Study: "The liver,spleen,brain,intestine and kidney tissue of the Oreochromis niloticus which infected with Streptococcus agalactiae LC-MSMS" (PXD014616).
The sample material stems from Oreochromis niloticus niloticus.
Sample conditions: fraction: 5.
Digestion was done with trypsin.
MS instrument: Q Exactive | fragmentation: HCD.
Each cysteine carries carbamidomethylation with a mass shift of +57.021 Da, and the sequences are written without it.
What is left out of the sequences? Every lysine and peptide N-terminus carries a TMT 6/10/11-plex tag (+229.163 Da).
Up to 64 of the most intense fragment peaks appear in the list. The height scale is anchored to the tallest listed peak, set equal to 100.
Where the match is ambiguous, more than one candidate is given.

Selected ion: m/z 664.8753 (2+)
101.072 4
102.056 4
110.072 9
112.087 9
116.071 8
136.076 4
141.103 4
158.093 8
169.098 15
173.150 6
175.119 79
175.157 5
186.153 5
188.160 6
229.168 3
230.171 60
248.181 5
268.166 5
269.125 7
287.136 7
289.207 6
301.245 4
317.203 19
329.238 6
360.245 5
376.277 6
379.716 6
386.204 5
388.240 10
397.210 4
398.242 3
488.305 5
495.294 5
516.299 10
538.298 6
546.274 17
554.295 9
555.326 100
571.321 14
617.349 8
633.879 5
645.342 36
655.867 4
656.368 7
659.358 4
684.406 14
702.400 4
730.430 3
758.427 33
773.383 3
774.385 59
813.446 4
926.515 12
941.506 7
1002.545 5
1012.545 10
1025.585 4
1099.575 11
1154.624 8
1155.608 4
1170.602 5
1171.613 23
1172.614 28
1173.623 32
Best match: SAQELPAVER (0.99)
Modified residues: only the fixed ones | Calculated mass: 1327.7299 Da | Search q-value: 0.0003 | From protein: Nuclear factor of activated T-cells, cytoplasmic 2 (LOC100696566, I3JIJ9) | Position in protein: 545-554 | Residues the ladder does not order: P6-A7
Ions assigned: 175.12 y1; 571.32 y5; 684.41 y6; 813.45 y7; 941.51 y8; 1012.55 y9; 317.20 b1; 388.24 b2; 516.30 b3; 645.34 b4; 758.43 b5; 926.52 b7; 1025.59 b8; 1154.62 b9; 158.09 y1-17; 287.14 y2-17; 386.20 y3-17; 554.30 y5-17; 289.21 a1; 360.25 a2; 488.31 a3; 617.35 a4; 730.43 a5; 655.87 prec-18^2; 268.17 int PAV; 397.21 int PAVE; 101.07 Imm-Q; 102.06 Imm-E; 112.09 Imm-R-17; 230.17 whole tag